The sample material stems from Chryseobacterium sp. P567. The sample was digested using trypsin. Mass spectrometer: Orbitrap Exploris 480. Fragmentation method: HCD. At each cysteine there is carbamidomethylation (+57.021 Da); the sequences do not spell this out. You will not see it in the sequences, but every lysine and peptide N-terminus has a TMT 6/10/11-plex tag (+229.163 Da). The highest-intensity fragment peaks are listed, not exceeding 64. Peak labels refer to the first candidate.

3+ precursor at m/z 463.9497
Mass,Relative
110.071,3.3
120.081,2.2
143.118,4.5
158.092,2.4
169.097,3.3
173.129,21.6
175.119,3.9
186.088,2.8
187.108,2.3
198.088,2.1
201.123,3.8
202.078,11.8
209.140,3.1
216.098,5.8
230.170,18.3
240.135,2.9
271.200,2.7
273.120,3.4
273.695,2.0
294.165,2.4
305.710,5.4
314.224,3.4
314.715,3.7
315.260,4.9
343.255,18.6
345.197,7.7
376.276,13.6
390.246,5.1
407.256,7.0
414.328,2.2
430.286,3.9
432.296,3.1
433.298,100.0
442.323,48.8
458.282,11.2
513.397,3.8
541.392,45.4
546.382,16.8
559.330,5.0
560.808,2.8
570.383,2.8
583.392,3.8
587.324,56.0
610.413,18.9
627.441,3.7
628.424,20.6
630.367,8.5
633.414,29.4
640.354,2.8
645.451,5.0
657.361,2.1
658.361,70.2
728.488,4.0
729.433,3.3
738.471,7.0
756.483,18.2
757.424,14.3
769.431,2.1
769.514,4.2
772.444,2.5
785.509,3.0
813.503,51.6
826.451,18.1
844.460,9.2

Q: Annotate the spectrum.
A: 376.276 = y1 +K; 433.298 = y2 +G; 546.382 = y3 +L; 273.695 = y3^2+; 633.414 = y4 +S; 345.197 = b1 +D; 458.282 = b2 +I; 587.324 = b3 +E; 658.361 = b4 +A; 757.424 = b5 +V; 844.460 = b6 +S; 785.509 = y6-H2O; 640.354 = b4-H2O; 826.451 = b6-H2O; 430.286 = a2; 559.330 = a3; 630.367 = a4; 729.433 = a5; 169.097 = VS-H2O internal; 173.129 = SL-CO internal; 187.108 = VS internal; 201.123 = SL internal; 230.170 = whole tag

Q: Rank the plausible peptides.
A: DIEAVSLGK (firm, 99%)

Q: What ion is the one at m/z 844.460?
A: Ion b6 is the peak at m/z 844.460: the first 6 residues (DIEAVS), charge 1+.

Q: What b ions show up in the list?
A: b1, b2, b3, b4, b5 and b6.

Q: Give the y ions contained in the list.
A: y1, y2, y3 and y4.